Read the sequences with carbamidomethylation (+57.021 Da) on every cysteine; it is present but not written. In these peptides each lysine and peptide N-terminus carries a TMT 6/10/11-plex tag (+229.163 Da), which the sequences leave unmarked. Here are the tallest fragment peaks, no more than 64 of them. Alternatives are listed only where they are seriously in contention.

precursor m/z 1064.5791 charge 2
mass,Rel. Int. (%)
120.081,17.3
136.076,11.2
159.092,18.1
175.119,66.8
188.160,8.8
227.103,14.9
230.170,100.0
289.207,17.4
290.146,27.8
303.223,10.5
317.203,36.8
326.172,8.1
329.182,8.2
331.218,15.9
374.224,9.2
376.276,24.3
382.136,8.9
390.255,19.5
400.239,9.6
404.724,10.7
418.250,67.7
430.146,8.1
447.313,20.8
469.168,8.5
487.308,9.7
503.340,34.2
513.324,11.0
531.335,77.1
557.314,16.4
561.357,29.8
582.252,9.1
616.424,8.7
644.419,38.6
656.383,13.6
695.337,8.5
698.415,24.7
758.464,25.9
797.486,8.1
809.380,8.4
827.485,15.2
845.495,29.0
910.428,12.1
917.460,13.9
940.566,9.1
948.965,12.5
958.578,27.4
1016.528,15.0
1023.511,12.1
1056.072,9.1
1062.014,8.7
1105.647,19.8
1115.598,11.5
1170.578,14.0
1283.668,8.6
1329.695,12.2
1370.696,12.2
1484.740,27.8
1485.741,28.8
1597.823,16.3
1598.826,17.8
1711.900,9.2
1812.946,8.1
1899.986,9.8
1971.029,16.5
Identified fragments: y_1 175.119 | y_2 290.146 | y_4 582.252 | y_5 695.337 | y_6 809.380 | y_7 910.428 | y_8 1023.511 | y_9 1170.578 | y_10 1283.668 | y_11 1370.696 | y_12 1484.740 | y_13 1597.823 | b_1 317.203 | b_2 418.250 | b_3 531.335 | b_4 644.419 | b_5 758.464 | b_6 845.495 | b_7 958.578 | b_8 1105.647 | b_2-18 400.239 | b_3-18 513.324 | b_6-18 827.485 | b_7-18 940.566 | a_1 289.207 | a_2 390.255 | a_3 503.340 | a_4 616.424 | precursor-17^2+ 1056.072 | internal-LTN 329.182 | imm(F) 120.081 | imm(Y) 136.076 | cleaved tag 230.170 | y_12 isotope 1485.741 | y_13 isotope 1598.826
Peptide: STLINSLFLTNLYEDR, probability 0.99
Theoretical neutral mass: 2127.1415 Da; Precursor mass error: +1.0 ppm; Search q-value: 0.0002; Measured neutral mass: 2127.144 Da
Probably co-isolated: TPEVTCVVVDVSHEDPEVQFNWYVDGVEVHNAK (4+, m/z 1064.78): y_1 376.276 | y_2 447.313 | b_3 557.314 | y_3 561.357 | b_4 656.383 | y_4 698.415 | y_5 797.486 | b_6 917.460 | b_7 1016.528 | b_8 1115.598 | b_10 1329.695

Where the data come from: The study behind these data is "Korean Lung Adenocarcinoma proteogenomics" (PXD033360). organism=Homo sapiens. The sample: material: lung tissue; clinical group: never-smoker lung adenocarcinoma without EGFR or ALK alteration; extract: tryptic peptides, high-pH reversed-phase fraction, global proteome; fraction: 1. The protease used was trypsin. Fragmentation was carried out by HCD, with Q Exactive as the instrument.